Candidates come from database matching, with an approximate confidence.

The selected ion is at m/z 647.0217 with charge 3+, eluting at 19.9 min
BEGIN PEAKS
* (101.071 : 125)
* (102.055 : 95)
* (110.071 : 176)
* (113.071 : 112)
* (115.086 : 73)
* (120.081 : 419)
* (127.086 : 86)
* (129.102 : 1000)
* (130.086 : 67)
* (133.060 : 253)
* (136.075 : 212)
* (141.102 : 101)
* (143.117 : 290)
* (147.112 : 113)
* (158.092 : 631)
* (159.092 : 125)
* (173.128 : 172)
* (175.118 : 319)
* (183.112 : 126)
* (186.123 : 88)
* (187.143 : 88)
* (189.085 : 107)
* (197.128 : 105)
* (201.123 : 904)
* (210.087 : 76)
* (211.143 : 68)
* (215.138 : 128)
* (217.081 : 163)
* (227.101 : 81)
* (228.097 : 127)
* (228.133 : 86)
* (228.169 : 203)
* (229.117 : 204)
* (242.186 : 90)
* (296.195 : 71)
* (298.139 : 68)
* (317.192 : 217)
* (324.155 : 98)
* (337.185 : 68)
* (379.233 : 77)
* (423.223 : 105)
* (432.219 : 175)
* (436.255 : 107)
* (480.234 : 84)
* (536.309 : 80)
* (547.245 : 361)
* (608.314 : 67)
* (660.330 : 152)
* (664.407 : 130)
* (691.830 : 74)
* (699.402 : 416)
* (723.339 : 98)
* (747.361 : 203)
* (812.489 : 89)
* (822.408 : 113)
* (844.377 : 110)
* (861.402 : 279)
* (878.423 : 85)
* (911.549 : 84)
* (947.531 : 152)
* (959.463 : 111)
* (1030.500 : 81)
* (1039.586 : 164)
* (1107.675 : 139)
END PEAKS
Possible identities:
1) KIPPEVLTSLNSIDDAAR | 99%
Mods: none | Mass error: +0.5 ppm | Intensity explained: 28% | Bonds covered: 9 of 17 | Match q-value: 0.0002 | Residues whose order the peaks leave open: K1-I2, P3-V6, L7-L10
Ion assignments:
BEGIN PEAKS
* (101.071 : 125) (?)
* (102.055 : 95) (immonium E)
* (110.071 : 176) (?)
* (113.071 : 112) (?)
* (115.086 : 73) (?)
* (120.081 : 419) (?)
* (127.086 : 86) (?)
* (129.102 : 1000) (?)
* (130.086 : 67) (?)
* (133.060 : 253) (?)
* (136.075 : 212) (?)
* (141.102 : 101) (?)
* (143.117 : 290) (?)
* (147.112 : 113) (?)
* (158.092 : 631) (y1-NH3)
* (159.092 : 125) (?)
* (173.128 : 172) (?)
* (175.118 : 319) (y1)
* (183.112 : 126) (?)
* (186.123 : 88) (?)
* (187.143 : 88) (?)
* (189.085 : 107) (?)
* (197.128 : 105) (?)
* (201.123 : 904) (?)
* (210.087 : 76) (?)
* (211.143 : 68) (?)
* (215.138 : 128) (?)
* (217.081 : 163) (?)
* (227.101 : 81) (?)
* (228.097 : 127) (?)
* (228.133 : 86) (?)
* (228.169 : 203) (?)
* (229.117 : 204) (?)
* (242.186 : 90) (b2)
* (296.195 : 71) (?)
* (298.139 : 68) (?)
* (317.192 : 217) (y3)
* (324.155 : 98) (internal PPE)
* (337.185 : 68) (?)
* (379.233 : 77) (?)
* (423.223 : 105) (internal PPEV)
* (432.219 : 175) (y4)
* (436.255 : 107) (?)
* (480.234 : 84) (?)
* (536.309 : 80) (internal PPEVL)
* (547.245 : 361) (y5)
* (608.314 : 67) (?)
* (660.330 : 152) (y6)
* (664.407 : 130) (b6)
* (691.830 : 74) (?)
* (699.402 : 416) (?)
* (723.339 : 98) (?)
* (747.361 : 203) (y7)
* (812.489 : 89) (?)
* (822.408 : 113) (?)
* (844.377 : 110) (y8-NH3)
* (861.402 : 279) (y8)
* (878.423 : 85) (?)
* (911.549 : 84) (?)
* (947.531 : 152) (?)
* (959.463 : 111) (?)
* (1030.500 : 81) (?)
* (1039.586 : 164) (?)
* (1107.675 : 139) (?)
END PEAKS

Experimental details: Proteins were subjected to digestion with trypsin. The measurements used Q Exactive HF as the mass spectrometer and HCD for fragmentation.